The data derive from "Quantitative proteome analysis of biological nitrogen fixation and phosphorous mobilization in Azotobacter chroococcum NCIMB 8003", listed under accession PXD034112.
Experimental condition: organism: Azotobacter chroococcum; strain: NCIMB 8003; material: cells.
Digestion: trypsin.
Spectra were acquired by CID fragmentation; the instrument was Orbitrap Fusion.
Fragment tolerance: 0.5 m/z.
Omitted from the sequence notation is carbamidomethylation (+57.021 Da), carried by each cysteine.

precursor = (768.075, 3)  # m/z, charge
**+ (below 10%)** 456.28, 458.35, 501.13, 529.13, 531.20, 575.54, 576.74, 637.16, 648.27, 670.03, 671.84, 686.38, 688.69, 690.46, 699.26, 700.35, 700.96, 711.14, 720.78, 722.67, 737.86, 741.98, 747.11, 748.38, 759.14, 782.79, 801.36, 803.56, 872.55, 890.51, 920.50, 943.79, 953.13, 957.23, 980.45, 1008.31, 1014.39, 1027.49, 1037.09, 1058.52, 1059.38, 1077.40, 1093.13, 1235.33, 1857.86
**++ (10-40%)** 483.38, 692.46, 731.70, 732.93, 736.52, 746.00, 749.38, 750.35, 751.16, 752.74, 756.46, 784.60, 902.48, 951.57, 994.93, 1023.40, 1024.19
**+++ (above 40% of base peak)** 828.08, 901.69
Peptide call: VSAGSVFSALPLNVGDQVDDRR
Conf.: good
Other candidates: none
Mods: none | Monoisotopic mass: 2301.1713 Da | Explained intensity: 40% | Bonds covered: 8 of 21 | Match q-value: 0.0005 | Measured neutral mass: 2301.203 Da
Peak assignments:
692.46 y12++
784.60 y14++ +AL
828.08 y15++ +S
901.69 y16++ +F
994.93 y18++ +SV
1023.40 y19++ +G
1058.52 y20++ +A
501.13 b6
648.27 b7 +F
671.84 b14++
1093.13 y21-H2O++
483.38 b6-H2O
749.38 y13++ or b16-H2O++